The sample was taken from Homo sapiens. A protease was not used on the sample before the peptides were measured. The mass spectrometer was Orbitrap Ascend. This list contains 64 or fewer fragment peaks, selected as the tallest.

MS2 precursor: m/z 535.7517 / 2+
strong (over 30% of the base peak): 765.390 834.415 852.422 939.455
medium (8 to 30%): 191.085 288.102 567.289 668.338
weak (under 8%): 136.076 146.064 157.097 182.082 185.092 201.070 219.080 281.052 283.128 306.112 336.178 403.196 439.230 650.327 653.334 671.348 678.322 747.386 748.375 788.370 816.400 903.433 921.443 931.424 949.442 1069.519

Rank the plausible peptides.
1. MSSPTQRTY [near certain]

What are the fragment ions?
y6 at 765.39, y7 at 852.42, y7-H2O at 834.42, y8 at 939.46, y5 at 668.34, b3-H2O at 288.10, a2 at 191.09, y4 at 567.29, b2 at 219.08, y8-H2O at 921.44, y5-H2O at 650.33, y3 at 439.23, y6-H2O at 747.39, b2-H2O at 201.07, SP internal at 185.09, y1 at 182.08, SP-CO internal at 157.10, b3 at 306.11, Imm-Y at 136.08, y2 at 283.13, b7 at 788.37

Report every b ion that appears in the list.
b2, b3 and b7.

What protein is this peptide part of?
Ladinin-1 (LAD1, O00515), residues 354 to 362.